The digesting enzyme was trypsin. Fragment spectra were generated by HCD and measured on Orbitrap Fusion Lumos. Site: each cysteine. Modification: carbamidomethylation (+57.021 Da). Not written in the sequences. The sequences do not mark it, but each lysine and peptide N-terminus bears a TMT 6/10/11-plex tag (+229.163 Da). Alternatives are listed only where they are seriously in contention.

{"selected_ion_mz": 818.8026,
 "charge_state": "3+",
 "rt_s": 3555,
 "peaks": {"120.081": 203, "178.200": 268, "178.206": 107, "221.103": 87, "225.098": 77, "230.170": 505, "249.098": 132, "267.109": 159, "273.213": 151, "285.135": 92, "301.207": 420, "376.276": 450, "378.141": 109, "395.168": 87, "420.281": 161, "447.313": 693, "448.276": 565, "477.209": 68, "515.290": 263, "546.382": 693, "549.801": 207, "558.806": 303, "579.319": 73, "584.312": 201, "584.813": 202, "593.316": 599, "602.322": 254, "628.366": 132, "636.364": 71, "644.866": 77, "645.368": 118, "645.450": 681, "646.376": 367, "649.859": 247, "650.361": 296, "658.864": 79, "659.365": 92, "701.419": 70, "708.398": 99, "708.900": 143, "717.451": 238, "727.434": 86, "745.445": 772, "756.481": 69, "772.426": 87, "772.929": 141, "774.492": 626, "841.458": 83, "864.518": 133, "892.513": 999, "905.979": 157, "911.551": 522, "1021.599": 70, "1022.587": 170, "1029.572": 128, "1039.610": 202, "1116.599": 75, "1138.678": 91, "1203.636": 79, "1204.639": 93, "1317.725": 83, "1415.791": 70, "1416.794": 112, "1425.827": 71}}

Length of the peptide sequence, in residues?
Residues: 18.

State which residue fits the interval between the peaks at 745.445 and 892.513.
The gap is 147.068, which matches phenylalanine (F), residue mass 147.068.

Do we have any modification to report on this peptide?
No modification to report.

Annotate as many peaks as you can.
376.28 = y1, 447.31 = y2, 546.38 = y3, 645.45 = y4, 774.49 = y5, 911.55 = y6, 1039.61 = y7, 1138.68 = y8, 1425.83 = y11, 301.21 = b1, 448.28 = b2, 646.38 = b4, 745.45 = b5, 892.51 = b6, 1029.57 = b7, 515.29 = b7++, 1116.60 = b8, 558.81 = b8++, 1203.64 = b9, 602.32 = b9++, 658.86 = b10++, 1415.79 = b11, 708.40 = b11++, 772.43 = b12++, 756.48 = y5-H2O, 1021.60 = y7-H2O, 1022.59 = y7-NH3, 628.37 = b4-H2O, 727.43 = b5-H2O, 549.80 = b8-H2O++, 593.32 = b9-H2O++, 649.86 = b10-H2O++, 273.21 = a1, 420.28 = a2, 717.45 = a5, 864.52 = a6, 225.10 = internal-HS, 249.10 = internal-HE-H2O, 267.11 = internal-HE, 285.14 = internal-FH, 395.17 = internal-QHE, 120.08 = imm. F, 230.17 = tag ion, 650.36 = b10-H2O++ iso1, 659.37 = b10++ iso1, 708.90 = b11++ iso1, 772.93 = b12++ iso1, 1204.64 = b9 iso1, 1416.79 = b11 iso1

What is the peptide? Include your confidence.
AFPTVFHSSLVQHEVVAK (firm, 99%)